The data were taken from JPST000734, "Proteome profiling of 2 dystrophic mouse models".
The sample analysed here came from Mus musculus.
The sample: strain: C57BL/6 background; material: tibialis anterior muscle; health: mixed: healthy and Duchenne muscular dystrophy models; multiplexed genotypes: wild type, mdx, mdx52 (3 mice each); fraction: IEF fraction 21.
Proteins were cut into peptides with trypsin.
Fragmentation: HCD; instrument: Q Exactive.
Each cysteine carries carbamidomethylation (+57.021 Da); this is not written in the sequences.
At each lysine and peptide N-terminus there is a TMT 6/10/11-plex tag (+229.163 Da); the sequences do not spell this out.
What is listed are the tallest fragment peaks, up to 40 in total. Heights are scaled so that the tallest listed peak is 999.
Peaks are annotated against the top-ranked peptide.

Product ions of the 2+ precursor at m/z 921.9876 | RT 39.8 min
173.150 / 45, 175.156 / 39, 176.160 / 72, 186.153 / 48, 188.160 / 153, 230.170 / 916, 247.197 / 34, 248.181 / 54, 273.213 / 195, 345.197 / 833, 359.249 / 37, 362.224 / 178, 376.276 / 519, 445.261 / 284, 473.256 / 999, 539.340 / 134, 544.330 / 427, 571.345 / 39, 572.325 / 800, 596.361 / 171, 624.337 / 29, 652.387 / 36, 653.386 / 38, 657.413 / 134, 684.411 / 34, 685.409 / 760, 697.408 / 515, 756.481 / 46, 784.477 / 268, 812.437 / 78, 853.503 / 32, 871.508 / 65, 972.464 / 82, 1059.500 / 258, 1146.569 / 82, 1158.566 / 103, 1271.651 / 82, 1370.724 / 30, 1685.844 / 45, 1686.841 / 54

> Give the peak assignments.
mz,ion
376.276,y1 +K
539.340,y2 +Y
596.361,y3 +G
697.408,y4 +T
812.437,y5 +D
972.464,y6 +C
1059.500,y7 +S
1158.566,y8 +V
1271.651,y9 +L
1370.724,y10 +V
345.197,b1 +D
473.256,b2 +Q
572.325,b3 +V
685.409,b4 +L
784.477,b5 +V
871.508,b6 +S
1146.569,b8 +CD
359.249,y1-NH3
853.503,b6-H2O
445.261,a2
544.330,a3
657.413,a4
756.481,a5
230.170,tag ion

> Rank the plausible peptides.
DQVLVSCDTGYK [high]